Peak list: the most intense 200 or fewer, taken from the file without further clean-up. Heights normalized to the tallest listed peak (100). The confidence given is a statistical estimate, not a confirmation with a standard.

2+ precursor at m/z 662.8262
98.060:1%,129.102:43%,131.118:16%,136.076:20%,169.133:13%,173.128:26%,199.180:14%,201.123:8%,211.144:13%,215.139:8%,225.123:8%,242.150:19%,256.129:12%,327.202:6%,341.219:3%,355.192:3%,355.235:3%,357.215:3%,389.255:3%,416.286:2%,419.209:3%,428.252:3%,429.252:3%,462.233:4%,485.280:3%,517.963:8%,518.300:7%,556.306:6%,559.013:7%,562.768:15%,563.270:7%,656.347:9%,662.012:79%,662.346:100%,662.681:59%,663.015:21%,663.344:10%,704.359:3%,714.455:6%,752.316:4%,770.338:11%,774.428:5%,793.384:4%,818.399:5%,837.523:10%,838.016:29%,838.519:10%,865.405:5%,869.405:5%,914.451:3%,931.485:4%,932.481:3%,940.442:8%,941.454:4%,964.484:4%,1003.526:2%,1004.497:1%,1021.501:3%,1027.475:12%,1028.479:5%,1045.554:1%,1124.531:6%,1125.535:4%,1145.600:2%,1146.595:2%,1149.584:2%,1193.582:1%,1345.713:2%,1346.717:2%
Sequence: SLPSAVYCIEDK
Estimated confidence: 90%
Modified residues: none
Theoretical neutral mass: 1323.6381 Da
Precursor error: -0.2 ppm
Intensity explained: 25%
Bonds covered: 5 of 11
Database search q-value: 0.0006
Source protein: U4/U6.U5 tri-snRNP-associated protein 1 (Sart1, Q9Z315)
Organism: Mus musculus
Observed mass: 1323.638 Da
Order not shown by the fragments: S1-L2, Y7-K12
Peak annotations: 770.34 y6, 869.41 y7, 940.44 y8, 1027.48 y9, 1124.53 y10, 562.77 y10++, 201.12 b2, 129.10 y1-H2O, 173.13 a2, 256.13 int(PSA), 136.08 imm. Y, 563.27 y10++ isotope, 941.45 y8 isotope, 1028.48 y9 isotope, 1125.54 y10 isotope

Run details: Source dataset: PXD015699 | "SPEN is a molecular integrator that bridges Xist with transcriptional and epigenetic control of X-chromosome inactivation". The biological material was derived from Mus musculus. Experimental condition: material: nuclear extract; extract: GFP-trap immunoprecipitate. Peptides were generated by digestion with trypsin. Instrument used: Q Exactive HF-X. Fragmentation used: HCD.